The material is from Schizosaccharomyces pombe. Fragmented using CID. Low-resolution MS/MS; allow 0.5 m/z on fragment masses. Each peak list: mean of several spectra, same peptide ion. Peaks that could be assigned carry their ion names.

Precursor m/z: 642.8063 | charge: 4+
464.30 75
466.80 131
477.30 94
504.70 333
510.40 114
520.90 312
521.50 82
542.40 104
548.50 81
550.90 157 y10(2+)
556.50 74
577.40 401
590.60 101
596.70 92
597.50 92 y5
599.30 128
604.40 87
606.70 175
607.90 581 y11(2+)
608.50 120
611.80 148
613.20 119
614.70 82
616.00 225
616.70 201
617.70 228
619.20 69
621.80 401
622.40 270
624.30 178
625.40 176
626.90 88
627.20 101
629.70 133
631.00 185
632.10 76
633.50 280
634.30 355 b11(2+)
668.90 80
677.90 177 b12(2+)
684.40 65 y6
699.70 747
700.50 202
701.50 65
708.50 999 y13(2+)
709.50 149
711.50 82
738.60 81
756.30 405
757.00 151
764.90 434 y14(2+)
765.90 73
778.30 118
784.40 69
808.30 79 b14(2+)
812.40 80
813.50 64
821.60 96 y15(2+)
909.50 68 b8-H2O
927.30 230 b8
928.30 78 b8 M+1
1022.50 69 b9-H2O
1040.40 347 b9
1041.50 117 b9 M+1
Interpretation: M(ox)ADTLTDYLLNSNFPATSIHGDR (90%)
PTMs: oxidation on M1
Chemical formula: C110H170N30O39S
Theoretical neutral mass: 2567.1962 Da
Backbone bonds with an ion: 9 of 22
Protein's organism: Schizosaccharomyces pombe
Residues whose order the peaks leave open: M1-Y8, P15-T17, I19-R23